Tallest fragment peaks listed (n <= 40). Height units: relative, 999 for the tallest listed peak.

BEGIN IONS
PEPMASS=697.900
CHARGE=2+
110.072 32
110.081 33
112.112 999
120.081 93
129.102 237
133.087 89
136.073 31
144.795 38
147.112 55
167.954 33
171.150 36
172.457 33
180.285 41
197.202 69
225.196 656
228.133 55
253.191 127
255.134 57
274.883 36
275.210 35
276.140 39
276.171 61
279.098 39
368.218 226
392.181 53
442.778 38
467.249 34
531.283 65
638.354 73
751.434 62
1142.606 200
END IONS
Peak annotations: {"a1": 112.112, "a2": 225.196, "y1-H2O": 129.102, "b3": 368.218, "y9": 1142.606, "b2": 253.191, "immonium F": 120.081, "y5": 638.354, "b4": 531.283, "y6": 751.434, "int FK": 276.171, "y1": 147.112, "int IDY": 392.181, "int DY": 279.098, "y2": 275.210, "immonium Y": 136.073}
Matches:
- [+26.0157]-IIDYIISEFKK (confidence 85%)
Monoisotopic mass: 1393.7857 Da | Cleavages seen: 7 of 10 | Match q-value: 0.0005 | Species: Cupriavidus necator | Precursor neutral mass: 1393.785 Da | Residues the ladder does not order: I1-I2, S7-F9

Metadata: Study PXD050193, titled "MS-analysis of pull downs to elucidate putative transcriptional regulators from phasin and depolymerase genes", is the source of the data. Source organism: Cupriavidus necator H16. Experimental condition: strain: Re2058/pCB113 (derived from H16); material: promoter pull-down eluate from crude protein extract; medium: mineral salts medium with canola oil and urea; treatment: promoter DNA pull-down. Protein cleavage by trypsin. MS used: Q Exactive HF. Fragment peaks have been charge-reduced to 1+ wherever their charge could be determined.